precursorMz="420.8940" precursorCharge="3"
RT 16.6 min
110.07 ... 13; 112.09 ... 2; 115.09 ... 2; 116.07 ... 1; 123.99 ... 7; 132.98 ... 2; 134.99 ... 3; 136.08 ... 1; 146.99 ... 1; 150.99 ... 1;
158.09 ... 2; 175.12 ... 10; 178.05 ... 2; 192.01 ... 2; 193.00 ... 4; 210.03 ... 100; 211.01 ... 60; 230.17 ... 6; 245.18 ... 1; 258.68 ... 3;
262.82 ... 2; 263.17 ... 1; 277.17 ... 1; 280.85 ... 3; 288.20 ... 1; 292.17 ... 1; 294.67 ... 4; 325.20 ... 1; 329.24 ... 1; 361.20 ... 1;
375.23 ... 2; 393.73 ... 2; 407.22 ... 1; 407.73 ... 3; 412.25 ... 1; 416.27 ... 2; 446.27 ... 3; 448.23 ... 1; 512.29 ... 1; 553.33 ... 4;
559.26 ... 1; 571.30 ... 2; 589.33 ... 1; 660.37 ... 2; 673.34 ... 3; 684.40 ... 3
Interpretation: [TMT6plex]-SRDPQLC[Carbamidomethyl]R
ID confidence: probable
PTMs: a TMT 6/10/11-plex tag on the N-terminus and carbamidomethylation on C7
Calculated mass: 1259.6607 Da
Share of listed intensity explained: 12%
Bonds covered: 3 of 7
Organism: Mus musculus
Neutral mass: 1259.660 Da
Residues the ladder does not order: S1-D3, P4-Q5, L6-C7
Annotation: 112.09 R-NH3 immonium, 158.09 y1-NH3+, 175.12 y1+, 230.17 intact tag, 294.67 b3++, 407.22 b5++, 448.23 y3+, 559.26 y4-NH3+, 571.30 b3-NH3+, 673.34 y5+

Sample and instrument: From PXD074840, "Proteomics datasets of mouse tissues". Material from Mus musculus was analysed. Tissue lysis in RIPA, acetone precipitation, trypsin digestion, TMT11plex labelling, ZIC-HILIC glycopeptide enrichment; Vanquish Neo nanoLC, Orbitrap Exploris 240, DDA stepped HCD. Recorded for this sample: strain: C57BL/6N; sex: male and female mixed in TMT set. Digestion enzyme: trypsin. Mass spectrometer Orbitrap Exploris 240, fragmentation HCD.